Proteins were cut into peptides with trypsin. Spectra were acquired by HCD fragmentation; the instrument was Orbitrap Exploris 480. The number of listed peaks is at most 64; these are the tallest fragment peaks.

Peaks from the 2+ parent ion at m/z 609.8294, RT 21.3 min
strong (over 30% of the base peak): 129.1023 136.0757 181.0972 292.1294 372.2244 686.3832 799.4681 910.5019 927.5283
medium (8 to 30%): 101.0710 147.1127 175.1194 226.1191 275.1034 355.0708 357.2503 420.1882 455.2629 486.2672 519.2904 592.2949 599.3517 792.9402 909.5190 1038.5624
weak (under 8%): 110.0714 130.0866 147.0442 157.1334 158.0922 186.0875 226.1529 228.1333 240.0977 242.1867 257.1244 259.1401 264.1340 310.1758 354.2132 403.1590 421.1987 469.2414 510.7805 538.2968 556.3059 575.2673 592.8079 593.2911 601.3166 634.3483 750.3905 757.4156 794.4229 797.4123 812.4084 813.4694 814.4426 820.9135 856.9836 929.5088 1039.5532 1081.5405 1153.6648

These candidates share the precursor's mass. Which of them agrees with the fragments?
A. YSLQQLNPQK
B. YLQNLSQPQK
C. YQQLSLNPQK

C
Count the b and y ions that match: 4 for A, 3 for B and 9 for C.

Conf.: 0.99
Assigned peaks:
  101.0710 imm. Q
  129.1023 y1-H2O+
  130.0866 y1-NH3+
  136.0757 imm. Y
  147.1127 y1+
  226.1191 int PQ
  228.1333 int LN
  257.1244 int QQ
  264.1340 a2+
  275.1034 b2-NH3+
  292.1294 b2+
  354.2132 y3-H2O+
  372.2244 y3+
  403.1590 b3-NH3+
  420.1882 b3+
  455.2629 y8-H2O++
  469.2414 y4-NH3+
  486.2672 y4+
  519.2904 y9-H2O++
  599.3517 y5+
  601.3166 precursor-NH3++
  686.3832 y6+
  799.4681 y7+
  909.5190 y8-H2O+
  910.5019 y8-NH3+
  927.5283 y8+
  1038.5624 y9-NH3+